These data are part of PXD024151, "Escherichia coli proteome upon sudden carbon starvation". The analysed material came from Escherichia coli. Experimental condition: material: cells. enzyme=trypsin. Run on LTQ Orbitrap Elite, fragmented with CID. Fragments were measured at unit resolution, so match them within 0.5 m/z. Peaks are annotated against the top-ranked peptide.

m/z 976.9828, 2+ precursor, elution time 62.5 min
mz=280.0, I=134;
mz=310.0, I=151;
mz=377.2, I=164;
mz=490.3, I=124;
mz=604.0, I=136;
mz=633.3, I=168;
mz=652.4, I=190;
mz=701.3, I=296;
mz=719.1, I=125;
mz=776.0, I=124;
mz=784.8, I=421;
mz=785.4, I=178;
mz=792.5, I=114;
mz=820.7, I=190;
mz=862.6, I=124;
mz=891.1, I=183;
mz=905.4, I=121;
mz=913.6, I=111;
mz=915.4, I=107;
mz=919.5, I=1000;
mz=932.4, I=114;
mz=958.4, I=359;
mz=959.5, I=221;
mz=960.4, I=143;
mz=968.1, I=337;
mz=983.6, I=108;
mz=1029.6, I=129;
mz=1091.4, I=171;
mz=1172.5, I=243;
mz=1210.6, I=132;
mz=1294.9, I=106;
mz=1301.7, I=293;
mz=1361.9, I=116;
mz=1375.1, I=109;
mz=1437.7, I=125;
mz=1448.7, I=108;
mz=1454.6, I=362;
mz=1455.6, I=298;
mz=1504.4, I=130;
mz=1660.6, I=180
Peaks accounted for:
652.4	y5
776.0	y14-H2O++
784.8	y14++
862.6	y7
891.1	y16++
919.5	y17++
968.1	parent-H2O++
1091.4	b11
1172.5	y10
1301.7	b13
1437.7	y13-NH3
1454.6	y13
1455.6	y13 13C
1660.6	b16-NH3
Best match: DGPDNPANGPRPLYNVEK
P(correct): 0.90
Precursor mass error: +6.3 ppm
Matched intensity: 51%
Cleavages seen: 7 of 17
Measured neutral mass: 1951.951 Da
Order not fixed by the main ion series: P3-D4, P6-N8, G9-R11, P12-L13, Y14-K18